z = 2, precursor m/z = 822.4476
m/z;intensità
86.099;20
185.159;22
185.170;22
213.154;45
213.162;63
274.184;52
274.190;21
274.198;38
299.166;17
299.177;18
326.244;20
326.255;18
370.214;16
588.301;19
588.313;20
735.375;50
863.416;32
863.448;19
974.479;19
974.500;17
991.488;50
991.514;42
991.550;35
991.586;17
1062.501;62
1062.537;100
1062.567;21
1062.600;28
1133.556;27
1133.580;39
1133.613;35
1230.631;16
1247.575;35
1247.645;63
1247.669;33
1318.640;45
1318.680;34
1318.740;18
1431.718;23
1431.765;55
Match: IVLANAAQQFAQDVR
Reliability: 0.99
Other contenders: n/a
Modifications: none
Calculated mass: 1642.8791 Da
Mass error: +0.9 ppm
Matched intensity: 37%
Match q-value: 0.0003
Neutral mass: 1642.881 Da
Annotated peaks: 86.099 immonium L/I, 213.162 b2, 274.190 y2, 326.244 b3, 588.313 y5, 735.375 y6, 863.448 y7, 974.479 y8-NH3, 991.488 y8, 1062.537 y9, 1133.580 y10, 1318.640 y12, 1431.718 y13

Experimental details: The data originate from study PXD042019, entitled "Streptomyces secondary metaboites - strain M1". Organism: Streptomyces globisporus. Sample details: strain: M1 (rhizosphere isolate); material: mycelium (intracellular proteins); time: 3 days; extract: tryptic/Lys-C peptides of TCA-precipitated protein. Proteins were digested with trypsin. Recorded on TripleTOF 5600.